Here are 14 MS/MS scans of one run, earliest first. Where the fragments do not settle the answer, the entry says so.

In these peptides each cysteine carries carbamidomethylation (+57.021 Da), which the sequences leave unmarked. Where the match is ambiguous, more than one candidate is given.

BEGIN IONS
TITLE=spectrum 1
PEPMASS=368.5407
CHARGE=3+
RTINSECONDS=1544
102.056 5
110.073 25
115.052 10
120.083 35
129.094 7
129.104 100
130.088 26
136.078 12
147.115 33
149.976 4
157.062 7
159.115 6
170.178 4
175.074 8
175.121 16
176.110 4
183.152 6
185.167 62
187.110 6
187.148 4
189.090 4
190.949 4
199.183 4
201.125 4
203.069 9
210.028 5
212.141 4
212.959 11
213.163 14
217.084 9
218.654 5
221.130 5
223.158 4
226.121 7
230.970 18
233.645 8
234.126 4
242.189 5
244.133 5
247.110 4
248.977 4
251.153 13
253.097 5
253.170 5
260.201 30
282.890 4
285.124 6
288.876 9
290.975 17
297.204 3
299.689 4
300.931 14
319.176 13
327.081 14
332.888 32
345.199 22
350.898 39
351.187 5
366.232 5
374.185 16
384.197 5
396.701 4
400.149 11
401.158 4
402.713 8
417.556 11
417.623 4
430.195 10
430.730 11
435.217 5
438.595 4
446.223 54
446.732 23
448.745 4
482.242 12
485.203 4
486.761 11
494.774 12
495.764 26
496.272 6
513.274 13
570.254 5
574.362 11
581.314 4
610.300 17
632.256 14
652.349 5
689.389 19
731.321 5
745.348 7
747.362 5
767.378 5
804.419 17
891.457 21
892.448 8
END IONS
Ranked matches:
- IVSDDKGELK (0.99)
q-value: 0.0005
Fragment annotation: imm(E) (102.056), y1-H2O (129.104), y1-NH3 (130.088), y1 (147.115), a2 (185.167), b2 (213.163), y2-H2O (242.189), y2 (260.201), y6^2 (345.199), y7^2 (402.713), internal DKGE (430.195), y8^2 (446.223), y9-H2O^2 (486.761), y9^2 (495.764), y5 (574.362), y6 (689.389), y7 (804.419), y8 (891.457)

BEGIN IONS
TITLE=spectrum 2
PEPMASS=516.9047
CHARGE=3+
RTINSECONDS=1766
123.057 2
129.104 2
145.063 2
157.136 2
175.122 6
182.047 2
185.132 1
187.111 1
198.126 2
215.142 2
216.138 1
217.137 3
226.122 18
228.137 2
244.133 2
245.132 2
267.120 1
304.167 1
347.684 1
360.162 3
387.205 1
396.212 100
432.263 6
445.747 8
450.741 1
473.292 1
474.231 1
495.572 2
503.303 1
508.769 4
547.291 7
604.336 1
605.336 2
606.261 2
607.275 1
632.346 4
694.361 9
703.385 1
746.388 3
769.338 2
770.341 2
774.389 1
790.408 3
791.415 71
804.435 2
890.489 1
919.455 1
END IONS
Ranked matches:
- M[+15.9949]EM[+15.9949]EHINENTIR (0.90)
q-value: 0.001
Fragment annotation: y1 (175.122), y4 (503.303), y5 (632.346), y6 (746.388)

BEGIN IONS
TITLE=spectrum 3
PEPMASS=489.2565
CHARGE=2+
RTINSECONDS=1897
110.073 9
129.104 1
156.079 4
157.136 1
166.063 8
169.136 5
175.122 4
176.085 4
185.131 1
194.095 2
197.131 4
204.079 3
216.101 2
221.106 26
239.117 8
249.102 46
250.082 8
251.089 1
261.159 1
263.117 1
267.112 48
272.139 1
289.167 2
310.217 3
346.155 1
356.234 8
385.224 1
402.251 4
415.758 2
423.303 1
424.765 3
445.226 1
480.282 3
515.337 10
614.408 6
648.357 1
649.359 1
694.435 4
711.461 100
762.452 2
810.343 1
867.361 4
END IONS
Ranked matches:
- IAELM[+15.9949]EAGK (0.60)
- another sequence or form (0.40)
Fragment annotation: y1-H2O (129.104), a2 (157.136), b2 (185.131), y4-NH3^2 (194.095)

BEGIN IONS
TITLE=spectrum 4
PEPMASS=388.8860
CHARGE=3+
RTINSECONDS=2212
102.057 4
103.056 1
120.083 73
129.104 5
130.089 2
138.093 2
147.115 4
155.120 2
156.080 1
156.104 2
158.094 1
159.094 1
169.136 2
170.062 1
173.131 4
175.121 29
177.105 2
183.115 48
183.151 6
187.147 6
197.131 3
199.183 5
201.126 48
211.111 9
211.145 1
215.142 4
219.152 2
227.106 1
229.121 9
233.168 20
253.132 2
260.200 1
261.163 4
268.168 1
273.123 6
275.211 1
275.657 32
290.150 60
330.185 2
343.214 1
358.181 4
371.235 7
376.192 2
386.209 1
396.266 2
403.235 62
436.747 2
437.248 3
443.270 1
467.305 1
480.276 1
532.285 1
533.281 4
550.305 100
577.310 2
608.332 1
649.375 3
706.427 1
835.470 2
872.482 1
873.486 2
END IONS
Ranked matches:
- IGSIWQHPAR (0.90)
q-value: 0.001
Fragment annotation: y1-NH3 (158.094), imm(W) (159.094), y1 (175.121), y3 (343.214), b4 (371.235), y4 (480.276), y5 (608.332)

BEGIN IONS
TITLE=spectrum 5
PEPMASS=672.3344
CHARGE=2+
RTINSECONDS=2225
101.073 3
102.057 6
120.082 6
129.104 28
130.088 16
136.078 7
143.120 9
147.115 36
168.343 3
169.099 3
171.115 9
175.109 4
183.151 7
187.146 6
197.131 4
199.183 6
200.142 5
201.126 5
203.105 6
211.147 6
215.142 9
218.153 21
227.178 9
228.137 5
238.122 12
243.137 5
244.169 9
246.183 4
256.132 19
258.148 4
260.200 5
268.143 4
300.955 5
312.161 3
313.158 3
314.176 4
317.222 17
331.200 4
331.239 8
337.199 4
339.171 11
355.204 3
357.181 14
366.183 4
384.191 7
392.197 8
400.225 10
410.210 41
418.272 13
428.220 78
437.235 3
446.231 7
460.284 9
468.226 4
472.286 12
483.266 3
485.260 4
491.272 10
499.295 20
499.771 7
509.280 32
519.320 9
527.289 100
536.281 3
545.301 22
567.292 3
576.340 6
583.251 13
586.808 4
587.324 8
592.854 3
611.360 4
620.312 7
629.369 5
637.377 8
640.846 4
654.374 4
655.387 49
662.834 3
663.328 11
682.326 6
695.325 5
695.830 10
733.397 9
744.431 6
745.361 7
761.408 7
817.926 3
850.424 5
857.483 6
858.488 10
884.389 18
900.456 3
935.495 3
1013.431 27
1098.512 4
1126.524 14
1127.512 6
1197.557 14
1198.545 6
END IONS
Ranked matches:
- [-17.0265]-QRAEDVSDELAK (0.99)
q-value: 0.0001
Fragment annotation: imm(Q) (101.073), imm(E) (102.057), y1-H2O (129.104), y1-NH3 (130.088), y1 (147.115), y2-H2O (200.142), y2-NH3 (201.126), y2 (218.153), b2 (268.143), y3 (331.239), y4 (460.284), b4 (468.226), b5 (583.251), precursor-H2O^2 (663.328), b6 (682.326), y7 (761.408), b8 (884.389), b9 (1013.431), b10 (1126.524), b11 (1197.557)

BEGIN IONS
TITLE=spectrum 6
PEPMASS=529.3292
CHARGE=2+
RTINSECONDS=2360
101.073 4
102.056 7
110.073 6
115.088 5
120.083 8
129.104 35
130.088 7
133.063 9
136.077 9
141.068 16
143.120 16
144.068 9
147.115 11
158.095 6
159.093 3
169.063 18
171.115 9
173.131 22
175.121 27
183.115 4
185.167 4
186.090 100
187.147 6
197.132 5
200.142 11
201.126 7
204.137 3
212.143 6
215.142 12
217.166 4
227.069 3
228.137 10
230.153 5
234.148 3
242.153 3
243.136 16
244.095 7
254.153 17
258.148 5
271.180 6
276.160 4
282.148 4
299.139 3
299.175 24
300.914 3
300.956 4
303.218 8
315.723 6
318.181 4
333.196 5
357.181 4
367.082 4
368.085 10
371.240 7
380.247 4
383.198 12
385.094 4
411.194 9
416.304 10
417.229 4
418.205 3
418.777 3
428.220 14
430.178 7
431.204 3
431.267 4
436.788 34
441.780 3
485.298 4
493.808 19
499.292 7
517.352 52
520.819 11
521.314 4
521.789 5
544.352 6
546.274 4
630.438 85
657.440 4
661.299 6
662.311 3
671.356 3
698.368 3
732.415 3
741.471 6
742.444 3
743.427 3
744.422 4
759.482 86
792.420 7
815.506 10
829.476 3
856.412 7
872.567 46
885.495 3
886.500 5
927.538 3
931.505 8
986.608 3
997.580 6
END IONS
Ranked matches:
- ANLEITLKR (0.99)
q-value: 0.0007
Fragment annotation: imm(E) (102.056), a2 (158.095), b2-NH3 (169.063), y1 (175.121), b2 (186.090), internal IT-CO (187.147), internal IT-H2O (197.132), internal NL-CO (200.142), internal IT (215.142), internal NL (228.137), internal LE (243.136), a3 (271.180), b3-NH3 (282.148), b3 (299.175), y2 (303.218), y5^2 (315.723), internal NLE (357.181), y6-H2O^2 (371.240), y6^2 (380.247), b4-NH3 (411.194), y3 (416.304), b4 (428.220), y7^2 (436.788), y8-NH3^2 (485.298), y8^2 (493.808), y4 (517.352), precursor-NH3^2 (520.819), y5 (630.438), y6-H2O (741.471), y6 (759.482), y7 (872.567), y8 (986.608)

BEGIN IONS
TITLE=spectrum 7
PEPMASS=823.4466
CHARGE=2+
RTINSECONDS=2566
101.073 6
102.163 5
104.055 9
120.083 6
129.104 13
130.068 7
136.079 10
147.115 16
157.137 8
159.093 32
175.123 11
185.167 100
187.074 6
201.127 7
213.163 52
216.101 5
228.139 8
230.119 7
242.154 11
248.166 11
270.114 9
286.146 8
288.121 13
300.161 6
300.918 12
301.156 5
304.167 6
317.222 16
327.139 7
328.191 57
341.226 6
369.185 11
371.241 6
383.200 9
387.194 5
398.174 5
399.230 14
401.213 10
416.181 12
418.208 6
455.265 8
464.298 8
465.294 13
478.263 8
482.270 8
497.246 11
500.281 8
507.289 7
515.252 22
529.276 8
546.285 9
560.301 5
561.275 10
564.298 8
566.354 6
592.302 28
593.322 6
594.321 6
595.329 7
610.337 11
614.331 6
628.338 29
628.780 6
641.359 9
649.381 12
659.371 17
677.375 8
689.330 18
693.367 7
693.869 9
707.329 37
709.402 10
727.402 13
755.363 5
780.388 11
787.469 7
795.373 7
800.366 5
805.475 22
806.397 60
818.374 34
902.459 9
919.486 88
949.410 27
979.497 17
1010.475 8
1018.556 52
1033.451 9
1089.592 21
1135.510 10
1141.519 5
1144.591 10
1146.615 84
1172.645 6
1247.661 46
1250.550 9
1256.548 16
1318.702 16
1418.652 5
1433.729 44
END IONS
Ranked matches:
- IVDATGAVIVDNTETK (0.99)
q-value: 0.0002
Fragment annotation: y1-H2O (129.104), y1 (147.115), a2 (185.167), internal DA (187.074), b2 (213.163), internal NT (216.101), internal GAV (228.139), internal ATG (230.119), y2 (248.166), internal DAT-H2O (270.114), internal DAT (288.121), internal ATGA (301.156), b3 (328.191), internal VDAT (387.194), b4 (399.230), b5-H2O (482.270), b5 (500.281), y5 (592.302), b7 (628.338), y6 (707.329), b8-H2O (709.402), b8 (727.402), y7 (806.397), y8-NH3 (902.459), y8 (919.486), y9 (1018.556), y10 (1089.592), y11 (1146.615), y12 (1247.661), y13 (1318.702), y14 (1433.729)

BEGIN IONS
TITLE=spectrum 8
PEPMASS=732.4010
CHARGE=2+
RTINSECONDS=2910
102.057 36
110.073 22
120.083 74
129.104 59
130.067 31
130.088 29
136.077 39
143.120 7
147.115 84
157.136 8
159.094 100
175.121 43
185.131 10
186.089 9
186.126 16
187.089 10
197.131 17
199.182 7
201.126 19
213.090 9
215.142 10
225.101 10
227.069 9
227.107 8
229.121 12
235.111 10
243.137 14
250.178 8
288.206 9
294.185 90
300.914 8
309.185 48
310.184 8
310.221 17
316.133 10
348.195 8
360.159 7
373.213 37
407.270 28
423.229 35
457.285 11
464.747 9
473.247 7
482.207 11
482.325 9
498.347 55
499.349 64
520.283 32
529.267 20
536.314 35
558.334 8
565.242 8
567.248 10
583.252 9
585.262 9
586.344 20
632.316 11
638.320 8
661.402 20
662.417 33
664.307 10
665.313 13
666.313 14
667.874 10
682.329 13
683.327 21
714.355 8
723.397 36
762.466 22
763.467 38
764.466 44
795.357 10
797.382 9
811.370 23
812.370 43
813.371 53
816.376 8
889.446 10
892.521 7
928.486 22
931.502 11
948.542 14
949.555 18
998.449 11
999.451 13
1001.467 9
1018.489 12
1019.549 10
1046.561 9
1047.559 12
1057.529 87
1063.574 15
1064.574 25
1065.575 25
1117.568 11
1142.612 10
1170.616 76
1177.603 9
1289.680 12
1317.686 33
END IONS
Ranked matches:
- EVTREEALELFK (0.99)
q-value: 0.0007
Fragment annotation: a1 (102.057), imm(F) (120.083), y1-H2O (129.104), y1-NH3 (130.088), y1 (147.115), a2 (201.126), b2 (229.121), y2 (294.185), y3 (407.270), b8^2 (464.747), b9^2 (529.267), y4 (536.314), y11^2 (667.874), precursor-H2O^2 (723.397), b7-H2O (797.382), b8 (928.486), b9 (1057.529), a10 (1142.612), b10 (1170.616), b11 (1317.686)

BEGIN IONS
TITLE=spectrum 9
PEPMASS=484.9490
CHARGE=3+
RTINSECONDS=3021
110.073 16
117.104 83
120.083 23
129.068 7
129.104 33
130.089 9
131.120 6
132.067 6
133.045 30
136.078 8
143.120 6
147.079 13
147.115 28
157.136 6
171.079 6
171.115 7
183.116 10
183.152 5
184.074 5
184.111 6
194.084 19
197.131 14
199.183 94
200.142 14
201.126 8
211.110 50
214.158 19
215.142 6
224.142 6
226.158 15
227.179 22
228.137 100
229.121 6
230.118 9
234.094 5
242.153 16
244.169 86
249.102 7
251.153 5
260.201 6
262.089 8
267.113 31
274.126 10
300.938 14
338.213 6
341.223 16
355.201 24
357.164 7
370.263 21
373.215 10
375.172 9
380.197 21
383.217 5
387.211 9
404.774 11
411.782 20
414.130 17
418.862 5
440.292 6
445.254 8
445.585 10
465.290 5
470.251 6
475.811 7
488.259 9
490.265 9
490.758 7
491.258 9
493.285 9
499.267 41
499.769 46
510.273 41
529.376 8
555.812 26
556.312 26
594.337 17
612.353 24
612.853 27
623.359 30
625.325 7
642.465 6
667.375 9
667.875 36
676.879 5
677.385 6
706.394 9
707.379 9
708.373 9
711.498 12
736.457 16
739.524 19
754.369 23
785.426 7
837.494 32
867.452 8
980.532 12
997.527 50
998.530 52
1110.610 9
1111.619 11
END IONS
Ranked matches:
- LDLLDSPGVLWPK (0.85)
- another sequence or form (0.15)
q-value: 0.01
Fragment annotation: y1-H2O (129.104), y1-NH3 (130.089), y1 (147.115), a2 (201.126), b2-H2O (211.110), b2 (229.121), y2 (244.169), y9-H2O^2 (490.758), y9-NH3^2 (491.258), y9^2 (499.769), y10^2 (556.312), y11^2 (612.853), y9-H2O (980.532), y9 (998.530), y10 (1111.619)

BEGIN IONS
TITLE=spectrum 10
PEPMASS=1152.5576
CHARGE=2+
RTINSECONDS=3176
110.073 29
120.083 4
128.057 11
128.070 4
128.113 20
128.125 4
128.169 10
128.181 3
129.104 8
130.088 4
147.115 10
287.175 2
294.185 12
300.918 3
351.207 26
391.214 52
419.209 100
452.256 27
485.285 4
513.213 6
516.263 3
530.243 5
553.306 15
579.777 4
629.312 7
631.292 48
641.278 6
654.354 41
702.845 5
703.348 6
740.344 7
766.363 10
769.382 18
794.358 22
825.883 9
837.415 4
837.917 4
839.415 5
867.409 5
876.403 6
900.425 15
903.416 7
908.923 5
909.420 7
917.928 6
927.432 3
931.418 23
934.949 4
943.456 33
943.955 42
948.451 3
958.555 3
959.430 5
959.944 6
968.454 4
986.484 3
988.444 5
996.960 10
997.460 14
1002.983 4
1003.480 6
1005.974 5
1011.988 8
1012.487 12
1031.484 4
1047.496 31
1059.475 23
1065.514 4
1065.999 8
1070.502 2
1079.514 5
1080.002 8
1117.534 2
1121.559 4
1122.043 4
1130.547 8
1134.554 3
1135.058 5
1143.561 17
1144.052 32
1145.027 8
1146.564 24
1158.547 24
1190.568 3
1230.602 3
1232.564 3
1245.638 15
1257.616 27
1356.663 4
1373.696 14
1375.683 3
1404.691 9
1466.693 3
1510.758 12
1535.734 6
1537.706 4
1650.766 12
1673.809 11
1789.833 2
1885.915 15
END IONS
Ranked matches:
- [-17.0265]-QGIHPDYHQVVFMDTTTGFK (0.99)
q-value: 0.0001
Fragment annotation: imm(H) (110.073), imm(F) (120.083), y1-H2O (129.104), y1-NH3 (130.088), y1 (147.115), y2 (294.185), y3 (351.207), a4 (391.214), b4 (419.209), y4 (452.256), internal HPDY (513.213), b5 (516.263), y5 (553.306), b10^2 (579.777), b11^2 (629.312), b6 (631.292), internal PDYHQ (641.278), y6 (654.354), b12^2 (702.845), b12^2+i (703.348), internal PDYHQV (740.344), a7 (766.363), y7 (769.382), b7 (794.358), b14^2 (825.883), y14^2 (837.415), y14^2+i (837.917), b15-H2O^2 (867.409), b15^2 (876.403), y8 (900.425), a8 (903.416), b16-H2O^2 (917.928), b8 (931.418), y16-NH3^2 (934.949), y16^2 (943.456), y16^2+i (943.955), b17-H2O^2 (968.454), b18-H2O^2 (996.960), b18-NH3^2 (997.460), y17-H2O^2 (1002.983), y17-NH3^2 (1003.480), b18^2 (1005.974), y17^2 (1011.988), y17^2+i (1012.487), a9 (1031.484), y9 (1047.496), b9 (1059.475), b19-H2O^2 (1070.502), a10 (1130.547), precursor-H2O^2 (1143.561), precursor-NH3^2 (1144.052), y10 (1146.564), b10 (1158.547), y11 (1245.638), b11 (1257.616), y12-NH3 (1356.663), y12 (1373.696), b12 (1404.691), y13 (1510.758), b13 (1535.734), b14 (1650.766), y14 (1673.809), y16 (1885.915)

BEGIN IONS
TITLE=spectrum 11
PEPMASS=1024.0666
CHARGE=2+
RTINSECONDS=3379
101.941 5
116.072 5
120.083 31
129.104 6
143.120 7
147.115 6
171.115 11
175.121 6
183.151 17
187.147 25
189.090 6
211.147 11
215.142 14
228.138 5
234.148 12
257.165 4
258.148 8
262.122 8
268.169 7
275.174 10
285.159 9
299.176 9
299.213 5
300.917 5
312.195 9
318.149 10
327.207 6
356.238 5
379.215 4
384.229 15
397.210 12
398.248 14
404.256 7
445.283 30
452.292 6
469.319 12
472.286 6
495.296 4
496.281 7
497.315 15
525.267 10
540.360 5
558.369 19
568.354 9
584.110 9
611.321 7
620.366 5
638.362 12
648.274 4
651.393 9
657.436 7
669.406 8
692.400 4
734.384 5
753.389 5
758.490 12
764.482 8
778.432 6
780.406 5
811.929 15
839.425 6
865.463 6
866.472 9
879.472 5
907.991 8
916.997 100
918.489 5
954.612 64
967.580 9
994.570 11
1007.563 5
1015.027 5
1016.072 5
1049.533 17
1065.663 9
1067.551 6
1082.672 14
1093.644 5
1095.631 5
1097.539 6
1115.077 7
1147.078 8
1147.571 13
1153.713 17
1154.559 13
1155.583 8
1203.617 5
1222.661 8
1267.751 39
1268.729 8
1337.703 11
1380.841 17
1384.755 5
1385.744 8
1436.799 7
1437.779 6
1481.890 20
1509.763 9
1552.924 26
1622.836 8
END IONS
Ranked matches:
- TLPIGEVDEVKLDSFGLSK (0.99)
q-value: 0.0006
Fragment annotation: imm(F) (120.083), y1-H2O (129.104), y1 (147.115), a2 (187.147), b2 (215.142), y2 (234.148), internal GLS (258.148), internal PIG (268.169), b3 (312.195), y4 (404.256), internal PIGEV (496.281), y6 (638.362), b7-H2O (692.400), y7 (753.389), y15^2 (811.929), y8 (866.472), y17-H2O^2 (907.991), y17^2 (916.997), y9 (994.570), y10 (1093.644), y12 (1337.703), y15 (1622.836)

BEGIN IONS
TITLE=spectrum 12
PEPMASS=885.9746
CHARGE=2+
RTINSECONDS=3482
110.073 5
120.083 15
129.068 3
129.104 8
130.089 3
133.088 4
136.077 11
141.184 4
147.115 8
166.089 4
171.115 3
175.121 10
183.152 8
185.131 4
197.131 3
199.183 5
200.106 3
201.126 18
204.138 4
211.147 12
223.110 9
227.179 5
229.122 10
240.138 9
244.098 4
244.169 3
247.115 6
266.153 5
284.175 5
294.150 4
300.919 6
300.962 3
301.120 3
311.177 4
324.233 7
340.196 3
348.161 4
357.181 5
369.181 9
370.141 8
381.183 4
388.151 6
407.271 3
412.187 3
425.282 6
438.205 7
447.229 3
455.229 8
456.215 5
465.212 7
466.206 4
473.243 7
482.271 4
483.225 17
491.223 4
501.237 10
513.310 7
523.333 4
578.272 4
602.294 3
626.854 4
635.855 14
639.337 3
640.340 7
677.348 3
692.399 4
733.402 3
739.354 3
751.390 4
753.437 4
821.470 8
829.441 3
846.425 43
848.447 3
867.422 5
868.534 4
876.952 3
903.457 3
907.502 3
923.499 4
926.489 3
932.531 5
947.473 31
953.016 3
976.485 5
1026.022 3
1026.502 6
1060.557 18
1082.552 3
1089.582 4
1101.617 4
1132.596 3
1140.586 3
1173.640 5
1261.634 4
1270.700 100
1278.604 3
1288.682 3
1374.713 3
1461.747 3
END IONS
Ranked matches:
- GADGSLPLLTPMSEVAGR (0.90)
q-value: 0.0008
Fragment annotation: b2 (129.068), internal VA (171.115), y1 (175.121), internal LP-CO (183.152), internal LL-CO (199.183), internal SL (201.126), internal LP (211.147), internal LL (227.179), internal EV (229.122), b3 (244.098), b4 (301.120), internal LPL (324.233), internal EVAG (357.181), b5-H2O (370.141), b5 (388.151), internal PLLT (425.282), a6 (473.243), b6-H2O (483.225), b6 (501.237), y12-H2O^2 (626.854), y12^2 (635.855), y13^2 (692.399), y8 (846.425), y17-H2O^2 (848.447), b10-H2O (907.502), y9 (947.473), y10 (1060.557), y11 (1173.640), y12 (1270.700)

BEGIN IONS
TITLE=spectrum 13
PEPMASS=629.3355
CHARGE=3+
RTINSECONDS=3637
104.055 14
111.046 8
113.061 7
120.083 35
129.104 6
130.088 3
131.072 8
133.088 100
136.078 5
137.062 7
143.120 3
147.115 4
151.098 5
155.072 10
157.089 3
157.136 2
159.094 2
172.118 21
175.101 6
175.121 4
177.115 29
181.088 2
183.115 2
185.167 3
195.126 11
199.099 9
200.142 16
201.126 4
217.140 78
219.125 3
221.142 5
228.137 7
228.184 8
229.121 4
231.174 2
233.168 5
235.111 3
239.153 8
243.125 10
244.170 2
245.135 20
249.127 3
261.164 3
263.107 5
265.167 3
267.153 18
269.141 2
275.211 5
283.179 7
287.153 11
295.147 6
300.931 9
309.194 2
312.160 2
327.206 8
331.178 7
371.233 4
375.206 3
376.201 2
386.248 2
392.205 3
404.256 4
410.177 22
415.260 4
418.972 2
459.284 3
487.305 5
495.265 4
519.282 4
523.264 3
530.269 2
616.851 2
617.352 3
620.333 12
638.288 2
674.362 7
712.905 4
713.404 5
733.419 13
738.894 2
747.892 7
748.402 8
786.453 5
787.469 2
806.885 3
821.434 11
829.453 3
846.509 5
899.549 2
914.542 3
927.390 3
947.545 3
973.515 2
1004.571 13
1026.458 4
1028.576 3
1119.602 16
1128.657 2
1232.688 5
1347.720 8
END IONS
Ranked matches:
- MIFFDIDGTLLTDEKK (0.99)
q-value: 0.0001
Fragment annotation: imm(M) (104.055), imm(F) (120.083), y1-H2O (129.104), y1-NH3 (130.088), y1 (147.115), a2 (217.140), b2 (245.135), y2 (275.211), y3-H2O (386.248), b3 (392.205), y3 (404.256), internal FFD (410.177), y4 (519.282), internal IFFD (523.264), y11^2 (616.851), y11^2+i (617.352), y5 (620.333), y12^2 (674.362), y6 (733.419), y13-H2O^2 (738.894), y13^2 (747.892), y14^2 (821.434), y7 (846.509), y8 (947.545), y9 (1004.571), y10 (1119.602), y11 (1232.688), y12 (1347.720)

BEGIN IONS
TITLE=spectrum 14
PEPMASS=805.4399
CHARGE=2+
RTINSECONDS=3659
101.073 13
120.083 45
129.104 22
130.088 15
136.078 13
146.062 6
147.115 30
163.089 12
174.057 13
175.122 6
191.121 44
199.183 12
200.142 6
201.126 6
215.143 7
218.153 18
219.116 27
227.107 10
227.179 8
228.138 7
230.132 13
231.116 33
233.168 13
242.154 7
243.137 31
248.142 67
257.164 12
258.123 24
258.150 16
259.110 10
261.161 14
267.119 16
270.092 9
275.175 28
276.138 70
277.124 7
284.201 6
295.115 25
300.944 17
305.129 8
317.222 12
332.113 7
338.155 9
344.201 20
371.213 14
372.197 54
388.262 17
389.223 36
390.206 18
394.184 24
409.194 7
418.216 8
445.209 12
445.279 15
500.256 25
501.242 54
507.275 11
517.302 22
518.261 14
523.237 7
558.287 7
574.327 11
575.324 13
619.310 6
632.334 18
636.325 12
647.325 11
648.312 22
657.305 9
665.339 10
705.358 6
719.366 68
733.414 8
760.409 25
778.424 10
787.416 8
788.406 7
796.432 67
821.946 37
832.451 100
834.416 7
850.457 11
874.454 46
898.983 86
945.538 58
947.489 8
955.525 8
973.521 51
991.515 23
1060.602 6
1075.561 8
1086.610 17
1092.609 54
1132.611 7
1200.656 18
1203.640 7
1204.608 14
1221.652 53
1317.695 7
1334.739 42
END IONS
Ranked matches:
- QFIEFILSDEIQK (0.99)
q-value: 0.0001
Fragment annotation: a1 (101.073), imm(F) (120.083), y1-H2O (129.104), y1-NH3 (130.088), y1 (147.115), internal IL-CO (199.183), internal LS (201.126), internal IE-CO (215.143), internal IL (227.179), internal FI-CO (233.168), internal IQ (242.154), internal IE (243.137), a2 (248.142), y2-H2O (257.164), y2-NH3 (258.150), b2-NH3 (259.110), internal FI (261.161), y2 (275.175), b2 (276.138), internal EF (277.124), internal SDE (332.113), b3-H2O (371.213), b3-NH3 (372.197), y3 (388.262), b3 (389.223), internal FIE (390.206), b4-H2O (500.256), b4-NH3 (501.242), y4 (517.302), y5 (632.334), b5-H2O (647.325), b5-NH3 (648.312), b5 (665.339), y6 (719.366), b6-H2O (760.409), b6 (778.424), precursor-H2O^2 (796.432), y7 (832.451), y8 (945.538), b9-H2O (1075.561), y9 (1092.609), y10-H2O (1203.640), b10-H2O (1204.608), y10 (1221.652), b11-H2O (1317.695), y11 (1334.739)

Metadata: Conditions of this sample: material: bacterial cells; medium: meat simulation medium; time: exponential growth phase. Protease for the digest: trypsin. Fragment spectra were generated by HCD and measured on Q Exactive HF-X.